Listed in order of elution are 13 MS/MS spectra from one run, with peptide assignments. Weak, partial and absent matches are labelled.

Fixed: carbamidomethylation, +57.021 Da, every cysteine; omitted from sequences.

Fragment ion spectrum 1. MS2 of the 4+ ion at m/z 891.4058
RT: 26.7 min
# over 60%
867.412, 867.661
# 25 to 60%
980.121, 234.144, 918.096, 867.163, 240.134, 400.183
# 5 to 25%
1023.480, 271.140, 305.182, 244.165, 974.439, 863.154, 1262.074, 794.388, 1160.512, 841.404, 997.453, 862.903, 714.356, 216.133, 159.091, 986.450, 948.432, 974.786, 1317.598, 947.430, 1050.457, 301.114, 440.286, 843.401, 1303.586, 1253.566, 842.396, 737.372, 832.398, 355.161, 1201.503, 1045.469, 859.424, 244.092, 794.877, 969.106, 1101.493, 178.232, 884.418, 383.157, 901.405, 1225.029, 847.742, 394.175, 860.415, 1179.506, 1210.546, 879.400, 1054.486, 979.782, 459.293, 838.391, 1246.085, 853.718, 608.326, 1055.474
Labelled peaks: 159.091: imm. W, 216.133: y2-18, 234.144: y2, 244.092: internal EGG, 271.140: b3, 301.114: internal GNE, 305.182: y3, 383.157: b4-17, 400.183: b4, 608.326: y11^2, 714.356: b6, 794.388: y14^2, 842.396: y8-17, 843.401: y8-17 13C, 859.424: y8
Candidate: VGNEKWTEGGGHS[+79.9663]REGVDDQESLRPSNQQASK - 50% or VGNEKWT[+79.9663]EGGGHSREGVDDQESLRPSNQQASK - 35%
From protein: Secretogranin-1 (Chgb, P16014)
Protein positions: 117-148

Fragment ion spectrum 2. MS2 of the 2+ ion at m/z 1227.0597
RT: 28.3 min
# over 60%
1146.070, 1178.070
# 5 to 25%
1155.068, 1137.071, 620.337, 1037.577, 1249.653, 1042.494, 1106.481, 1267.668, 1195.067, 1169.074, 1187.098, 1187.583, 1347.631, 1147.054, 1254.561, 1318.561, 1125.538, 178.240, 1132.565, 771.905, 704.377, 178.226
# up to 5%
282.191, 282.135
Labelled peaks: 620.337: y6, 1037.577: b10-98, 1042.494: y10-64, 1106.481: y10, 1178.070: parent-98^2, 1195.067: parent-64^2, 1249.653: b12-98, 1318.561: y12, 1347.631: b12
Candidate: ILVSSSRPQS[+79.9663]PDHM[+15.9949]SDASISSR - 40% or ILVS[+79.9663]SSRPQSPDHM[+15.9949]SDASISSR - 5% or ILVSS[+79.9663]SRPQSPDHM[+15.9949]SDASISSR - 5% or ILVSSS[+79.9663]RPQSPDHM[+15.9949]SDASISSR - 5%

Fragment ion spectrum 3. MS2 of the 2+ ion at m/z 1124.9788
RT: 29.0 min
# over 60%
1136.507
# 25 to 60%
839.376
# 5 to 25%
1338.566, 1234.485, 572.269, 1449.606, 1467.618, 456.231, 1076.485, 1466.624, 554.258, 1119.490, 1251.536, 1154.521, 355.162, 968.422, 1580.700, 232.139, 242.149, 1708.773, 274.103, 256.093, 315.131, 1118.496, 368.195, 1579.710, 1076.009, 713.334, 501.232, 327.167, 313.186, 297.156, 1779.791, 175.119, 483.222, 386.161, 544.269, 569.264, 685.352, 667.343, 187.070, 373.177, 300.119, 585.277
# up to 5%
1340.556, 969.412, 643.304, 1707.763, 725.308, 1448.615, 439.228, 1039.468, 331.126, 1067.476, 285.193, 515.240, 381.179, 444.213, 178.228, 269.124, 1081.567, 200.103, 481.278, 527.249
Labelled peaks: 175.119: y1, 187.070: b2, 200.103: internal AGA, 232.139: y2, 242.149: internal IQ, 256.093: b3-18, 274.103: b3, 300.119: internal SDP, 313.186: internal AIQ, 331.126: internal QSD, 355.162: b4-18, 373.177: b4, 444.213: b5, 456.231: y4, 483.222: b6-18, 501.232: b6, 544.269: a7, 554.258: b7-18, 572.269: b7, 585.277: y5, 667.343: b8-18, 685.352: b8, 713.334: y6, 839.376: y8-98, 968.422: y9-98, 1039.468: y10-98, 1136.507: y11-98, 1234.485: y11, 1251.536: y12-98, 1338.566: y13-98, 1466.624: y14-98, 1467.618: y14-98 13C, 1579.710: y15-98, 1707.763: y17-98
Candidate: ADSVAGAIQSDPAEGS[+79.9663]QESHGR - 99%
Modified residues: phosphorylation on S16
Mass error: +1.6 ppm
Bonds covered: 13 of 21
From protein: Receptor-type tyrosine-protein phosphatase N2 (Ptprn2, P80560)
Protein positions: 324-345
Stretches of unproven order: A1-D2, Q9-D11, P12-S16, S19-H20

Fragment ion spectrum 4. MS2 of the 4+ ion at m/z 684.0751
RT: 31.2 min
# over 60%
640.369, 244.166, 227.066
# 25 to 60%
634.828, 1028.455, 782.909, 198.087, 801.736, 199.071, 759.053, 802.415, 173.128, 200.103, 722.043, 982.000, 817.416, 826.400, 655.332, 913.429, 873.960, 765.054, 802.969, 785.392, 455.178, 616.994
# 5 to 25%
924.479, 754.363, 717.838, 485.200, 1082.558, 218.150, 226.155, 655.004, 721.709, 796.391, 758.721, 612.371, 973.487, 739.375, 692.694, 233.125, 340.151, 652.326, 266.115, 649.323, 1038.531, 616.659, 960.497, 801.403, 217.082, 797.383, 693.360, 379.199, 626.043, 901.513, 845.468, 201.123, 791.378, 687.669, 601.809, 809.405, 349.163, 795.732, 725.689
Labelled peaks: 198.087: b3-18, 201.123: y2-17, 218.150: y2, 649.323: y16^3, 687.669: y17^3, 754.363: y19^3, 782.909: y13^2, 797.383: y20^3, 817.416: y14-98^2, 845.468: y7, 873.960: y15-98^2, 924.479: y16-98^2, 960.497: y8, 973.487: y16^2, 982.000: y17-98^2, 1038.531: y18-98^2
Candidate: GSAQESLDTIS[+79.9663]PKNQHDEKELQAK - 90%
Modified residues: phosphorylation on S11
Mass error: +2.1 ppm
Bonds covered: 8 of 23
From protein: Microtubule-associated protein 2 (Map2, P20357)
Protein positions: 598-621
Stretches of unproven order: G1-Q4, S6-L7, T9-S11, P12-H16, E18-Q22, A23-K24

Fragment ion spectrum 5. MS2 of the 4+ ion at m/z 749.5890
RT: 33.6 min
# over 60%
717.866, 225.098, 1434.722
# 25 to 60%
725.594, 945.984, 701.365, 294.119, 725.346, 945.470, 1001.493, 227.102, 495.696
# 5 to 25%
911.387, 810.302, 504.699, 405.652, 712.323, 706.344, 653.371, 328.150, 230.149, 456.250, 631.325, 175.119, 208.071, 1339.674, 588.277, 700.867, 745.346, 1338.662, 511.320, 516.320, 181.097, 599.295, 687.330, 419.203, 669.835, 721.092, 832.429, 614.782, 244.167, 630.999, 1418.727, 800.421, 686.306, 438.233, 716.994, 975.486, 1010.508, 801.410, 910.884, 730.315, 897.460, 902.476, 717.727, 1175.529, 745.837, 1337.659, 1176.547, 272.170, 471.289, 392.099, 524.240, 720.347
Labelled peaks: 225.098: b2, 294.119: b3-98, 328.150: internal TPE, 392.099: b3, 405.652: b7-98^2, 504.699: b9-98^2, 516.320: y4, 653.371: y5, 717.866: y12^2, 810.302: b7-98, 832.429: y14^2, 945.470: y16^2, 1010.508: y8, 1337.659: y11, 1338.662: y11 13C, 1339.674: y11 13C2, 1434.722: y12
Candidate: SHS[+79.9663]PTHT[+79.9663]PTPETKPPTEDELHQQIK - 50% or SHS[+79.9663]PTHTPT[+79.9663]PETKPPTEDELHQQIK - 25% or SHS[+79.9663]PT[+79.9663]HTPTPETKPPTEDELHQQIK - 15%
From protein: Regulator of G-protein signaling 7 (Rgs7, O54829)
Protein positions: 239-263

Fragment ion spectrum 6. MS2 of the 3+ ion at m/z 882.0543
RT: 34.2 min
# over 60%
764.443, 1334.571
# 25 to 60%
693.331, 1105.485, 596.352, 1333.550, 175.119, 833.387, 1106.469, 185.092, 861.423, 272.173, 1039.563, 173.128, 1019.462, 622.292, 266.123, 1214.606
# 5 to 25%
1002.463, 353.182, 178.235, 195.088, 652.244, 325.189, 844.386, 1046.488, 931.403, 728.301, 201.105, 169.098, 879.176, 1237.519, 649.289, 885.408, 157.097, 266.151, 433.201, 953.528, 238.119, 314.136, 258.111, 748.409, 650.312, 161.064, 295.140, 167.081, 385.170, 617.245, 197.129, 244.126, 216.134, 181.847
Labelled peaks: 175.119: y1, 195.088: b2, 244.126: internal TAA, 266.123: b3, 266.151: internal PAP, 353.182: internal PAPS, 433.201: y3, 617.245: y5-98, 622.292: b7, 693.331: b8, 844.386: y7-98, 861.423: b10, 931.403: y8-98, 1105.485: y10-98, 1106.469: b23^2, 1333.550: y12-98
Candidate: GHAPSTAAPAPSPAPMSSSVQS[+79.9663]DEER - 90%
Modified residues: phosphorylation on S22
Mass error: +5.2 ppm
Bonds covered: 7 of 25
From protein: Transmembrane protein 163 (Tmem163, Q8C996)
Protein positions: 24-49
Stretches of unproven order: G1-H2, P4-A7, P9-A10, P11-D23

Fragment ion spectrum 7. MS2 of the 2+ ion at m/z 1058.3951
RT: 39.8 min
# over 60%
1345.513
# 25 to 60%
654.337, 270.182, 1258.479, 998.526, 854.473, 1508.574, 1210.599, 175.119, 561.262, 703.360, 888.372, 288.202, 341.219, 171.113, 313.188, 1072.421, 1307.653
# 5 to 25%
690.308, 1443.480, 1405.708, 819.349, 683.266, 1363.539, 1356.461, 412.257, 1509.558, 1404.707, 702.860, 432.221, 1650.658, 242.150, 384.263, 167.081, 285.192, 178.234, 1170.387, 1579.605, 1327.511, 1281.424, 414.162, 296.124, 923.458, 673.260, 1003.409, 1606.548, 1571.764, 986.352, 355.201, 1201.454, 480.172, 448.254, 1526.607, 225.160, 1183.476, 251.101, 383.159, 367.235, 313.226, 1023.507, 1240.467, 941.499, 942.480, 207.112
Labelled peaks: 171.113: b2, 175.119: y1, 242.150: internal VAA, 270.182: b3, 313.226: a4, 341.219: b4, 384.263: a5, 412.257: b5, 432.221: y3, 561.262: y4, 690.308: y5, 819.349: y6, 888.372: y7-98, 986.352: y7, 1003.409: y8-98, 1170.387: y9-98, 1356.461: y11-98, 1443.480: y12-98, 1606.548: y13-98
Candidate: GLVAAYSGES[+79.9663]DS[+79.9663]EEEQER - 95%
Modified residues: phosphorylation on S10 and phosphorylation on S12
Mass error: +1.8 ppm
Bonds covered: 10 of 17
From protein: RNA-binding protein 10 (Rbm10, Q99KG3)
Protein positions: 727-744
Stretches of unproven order: G1-L2, Y6-D11, Q16-E17

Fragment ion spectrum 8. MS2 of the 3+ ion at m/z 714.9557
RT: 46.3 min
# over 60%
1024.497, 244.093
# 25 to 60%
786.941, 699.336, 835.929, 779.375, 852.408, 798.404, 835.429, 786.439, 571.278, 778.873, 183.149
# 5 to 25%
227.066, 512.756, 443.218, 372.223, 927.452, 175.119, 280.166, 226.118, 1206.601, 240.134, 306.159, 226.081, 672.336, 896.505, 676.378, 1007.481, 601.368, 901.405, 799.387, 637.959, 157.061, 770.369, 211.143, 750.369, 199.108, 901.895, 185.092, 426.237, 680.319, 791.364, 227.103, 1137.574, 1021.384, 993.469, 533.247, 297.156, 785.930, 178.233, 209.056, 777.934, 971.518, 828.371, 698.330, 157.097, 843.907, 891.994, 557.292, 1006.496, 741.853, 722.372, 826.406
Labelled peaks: 175.119: y1, 183.149: internal LP-28, 199.108: internal PE-28, 211.143: internal LP, 226.081: b2-18, 227.066: b2-17, 227.103: internal PE, 244.093: b2, 306.159: y2, 443.218: y3, 512.756: y8^2, 571.278: y4, 672.336: y11-98^2, 699.336: y5, 798.404: y6, 901.405: y15-98^2, 927.452: y7, 1006.496: y8-18, 1007.481: y8-17, 1021.384: b9-98, 1024.497: y8, 1137.574: y9, 1206.601: y10-98
Candidate: DQFGS[+79.9663]SHS[+79.9663]LPEVQQHMR - 70% or DQFGSS[+79.9663]HS[+79.9663]LPEVQQHMR - 30%
From protein: Protein piccolo (Pclo, Q9QYX7)
Protein positions: 4318-4334

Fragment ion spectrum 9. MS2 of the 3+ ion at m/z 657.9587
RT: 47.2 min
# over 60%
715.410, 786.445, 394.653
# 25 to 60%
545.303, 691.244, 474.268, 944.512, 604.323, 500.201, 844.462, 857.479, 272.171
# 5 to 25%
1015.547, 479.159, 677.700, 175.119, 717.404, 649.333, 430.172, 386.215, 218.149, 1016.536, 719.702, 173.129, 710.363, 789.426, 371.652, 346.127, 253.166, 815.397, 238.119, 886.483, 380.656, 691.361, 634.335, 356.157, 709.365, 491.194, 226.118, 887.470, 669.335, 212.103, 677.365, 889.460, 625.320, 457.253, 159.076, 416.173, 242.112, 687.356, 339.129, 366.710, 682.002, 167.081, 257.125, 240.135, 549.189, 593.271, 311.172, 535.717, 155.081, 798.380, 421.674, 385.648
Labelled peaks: 218.149: y2, 240.135: internal APA, 257.125: internal AGQ, 356.157: b4-98, 474.268: y5, 545.303: y6, 691.244: b7-98, 715.410: y8, 786.445: y9, 857.479: y10, 944.512: y11, 1015.547: y12
Candidate: QSS[+79.9663]APAS[+79.9663]PAASAAGLAGQAAK - 55% or QS[+79.9663]SAPAS[+79.9663]PAASAAGLAGQAAK - 45%
From protein: Calcium/calmodulin-dependent protein kinase II gamma (Camk2g, A0A286YCW8)
Protein positions: 87-107

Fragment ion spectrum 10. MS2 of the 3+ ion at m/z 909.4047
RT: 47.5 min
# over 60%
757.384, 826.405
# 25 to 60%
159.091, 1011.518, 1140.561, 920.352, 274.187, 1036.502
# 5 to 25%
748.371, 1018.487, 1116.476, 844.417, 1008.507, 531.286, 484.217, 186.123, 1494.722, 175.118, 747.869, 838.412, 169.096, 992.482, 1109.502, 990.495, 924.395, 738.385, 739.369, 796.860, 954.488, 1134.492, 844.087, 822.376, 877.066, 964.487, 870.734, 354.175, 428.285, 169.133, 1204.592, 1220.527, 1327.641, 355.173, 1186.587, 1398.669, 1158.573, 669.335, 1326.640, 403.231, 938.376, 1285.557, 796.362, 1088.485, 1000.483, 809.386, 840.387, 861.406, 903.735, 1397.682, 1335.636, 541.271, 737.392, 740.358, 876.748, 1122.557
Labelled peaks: 159.091: imm. W, 169.096: internal PA, 175.118: y1, 186.123: internal GK, 274.187: y2, 403.231: y3, 484.217: internal PAWE, 531.286: y4, 541.271: internal PTRGE, 669.335: internal PAWEGK, 739.369: y6-18, 740.358: y6-17, 747.869: y13-98^2, 748.371: y13-98^2 13C, 757.384: y6, 796.860: y13^2, 826.405: y7-98, 840.387: b8-98, 876.748: parent-98^3, 903.735: parent-17^3, 920.352: b8-18, 924.395: y7, 938.376: b8, 954.488: y8-98, 1011.518: y9-98, 1036.502: b10-98, 1109.502: y9, 1116.476: b10-18, 1134.492: b10, 1140.561: y10-98, 1204.592: b12-98, 1220.527: y10-18, 1285.557: b12-17, 1326.640: y11-98, 1327.641: y11-98 13C, 1397.682: y12-98, 1494.722: y13-98
Candidate: ETS[+79.9663]PTRGEPVPAWEGKS[+79.9663]PEQEVR - 70% or ET[+79.9663]SPTRGEPVPAWEGKS[+79.9663]PEQEVR - 15% or ETSPT[+79.9663]RGEPVPAWEGKS[+79.9663]PEQEVR - 10%
From protein: Microtubule-associated protein 1A (Map1a, Q9QYR6)
Protein positions: 1632-1654

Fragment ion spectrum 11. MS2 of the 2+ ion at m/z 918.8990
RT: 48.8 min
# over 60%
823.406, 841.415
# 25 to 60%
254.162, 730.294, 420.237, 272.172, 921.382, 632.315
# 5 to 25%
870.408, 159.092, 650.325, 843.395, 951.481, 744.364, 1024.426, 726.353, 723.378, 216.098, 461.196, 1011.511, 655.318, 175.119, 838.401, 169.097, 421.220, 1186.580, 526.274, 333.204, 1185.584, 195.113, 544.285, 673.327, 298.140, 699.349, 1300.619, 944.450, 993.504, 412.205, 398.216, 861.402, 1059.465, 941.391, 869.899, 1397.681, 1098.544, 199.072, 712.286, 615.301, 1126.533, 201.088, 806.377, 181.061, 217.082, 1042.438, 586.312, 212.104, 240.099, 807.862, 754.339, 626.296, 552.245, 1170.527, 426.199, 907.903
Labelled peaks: 650.325: y10^2, 723.378: y5, 838.401: y6, 869.899: parent-98^2, 951.481: y7, 1098.544: y8, 1185.584: y9, 1186.580: y9 13C
Candidate: GSES[+79.9663]PNSFLDQEYRK - 75% or GS[+79.9663]ESPNSFLDQEYRK - 10%
From protein: Connector enhancer of kinase suppressor of ras 2 (Cnksr2, Q80YA9)
Protein positions: 387-401

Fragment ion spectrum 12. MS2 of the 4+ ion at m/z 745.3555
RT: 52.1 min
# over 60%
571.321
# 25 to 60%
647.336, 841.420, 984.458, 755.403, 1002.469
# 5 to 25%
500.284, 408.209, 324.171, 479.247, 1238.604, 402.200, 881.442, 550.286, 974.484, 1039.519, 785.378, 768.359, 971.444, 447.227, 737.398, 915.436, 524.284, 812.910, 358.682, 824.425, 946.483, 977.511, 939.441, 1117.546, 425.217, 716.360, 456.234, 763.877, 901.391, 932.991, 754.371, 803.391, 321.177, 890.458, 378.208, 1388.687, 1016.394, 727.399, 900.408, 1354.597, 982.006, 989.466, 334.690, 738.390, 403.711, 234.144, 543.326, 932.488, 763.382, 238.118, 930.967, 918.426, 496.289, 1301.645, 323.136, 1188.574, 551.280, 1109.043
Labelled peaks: 234.144: y2, 321.177: y3, 324.171: y7^2, 334.690: b6^2, 358.682: y8-98^2, 378.208: b7^2, 402.200: y9-98^2, 408.209: y4, 425.217: internal SISH, 479.247: y5, 500.284: b4, 543.326: a5, 550.286: y6, 571.321: b5, 647.336: y7, 716.360: y8-98, 737.398: b7-18, 754.371: b14-18^2, 755.403: b7, 763.382: b14^2, 763.877: b14^2 13C, 803.391: y9-98, 812.910: b15^2, 841.420: b16^2, 881.442: b17-17^2, 890.458: y19-98^2, 915.436: b8, 918.426: y10-98, 939.441: y19^2, 946.483: b18^2, 982.006: b19^2, 984.458: b9-18, 989.466: y11-98, 1002.469: b9, 1016.394: y10, 1039.519: b20^2, 1117.546: b22-98^2, 1188.574: b11, 1301.645: b12, 1354.597: y14, 1388.687: b13
Candidate: RLTEAPSCSVSISHVGPIADSS[+79.9663]PAASSSK - 98%
Modified residues: phosphorylation on S22
Mass error: +2.6 ppm
Bonds covered: 22 of 28
From protein: PHD finger protein 24 (Phf24, Q80TL4)
Protein positions: 327-355
Stretches of unproven order: R1-E4, P17-I18, S21-S22, S28-K29

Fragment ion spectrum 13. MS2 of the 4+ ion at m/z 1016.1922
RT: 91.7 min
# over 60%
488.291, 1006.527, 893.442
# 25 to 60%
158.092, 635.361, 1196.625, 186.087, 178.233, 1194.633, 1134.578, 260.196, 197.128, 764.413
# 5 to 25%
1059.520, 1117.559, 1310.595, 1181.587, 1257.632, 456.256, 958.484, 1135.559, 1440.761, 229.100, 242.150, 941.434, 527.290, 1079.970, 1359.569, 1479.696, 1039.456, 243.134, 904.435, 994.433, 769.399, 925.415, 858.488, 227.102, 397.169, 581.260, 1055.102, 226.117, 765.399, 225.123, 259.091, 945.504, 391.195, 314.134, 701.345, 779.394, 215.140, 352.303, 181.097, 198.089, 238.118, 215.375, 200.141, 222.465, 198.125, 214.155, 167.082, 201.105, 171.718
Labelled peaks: 158.092: a2, 186.087: b2, 260.196: y2, 488.291: y4, 635.361: y5, 764.413: y6, 893.442: y7, 1006.527: y8, 1039.456: y17-17^2, 1117.559: y9-17, 1134.578: y9
Candidate: NASTS[+79.9663]FQELEDKKELS[+79.9663]EESEDEELQLEEFPMLK - 15% or NAS[+79.9663]TSFQELEDKKELS[+79.9663]EESEDEELQLEEFPMLK - 10% or NAS[+79.9663]TS[+79.9663]FQELEDKKELSEESEDEELQLEEFPMLK - 10% or NASTS[+79.9663]FQELEDKKELSEES[+79.9663]EDEELQLEEFPMLK - 10%

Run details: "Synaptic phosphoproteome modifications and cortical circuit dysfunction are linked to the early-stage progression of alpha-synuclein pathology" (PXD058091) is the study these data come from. The sample was taken from Mus musculus. Sample details: strain: C57; material: sensorimotor cortex homogenate; treatment: monomeric alpha-synuclein (control); time: 3 months post-injection; extract: phosphopeptide enrichment (PolyMAC). The protease used was trypsin. How were the spectra acquired? On Orbitrap Fusion Lumos, using HCD.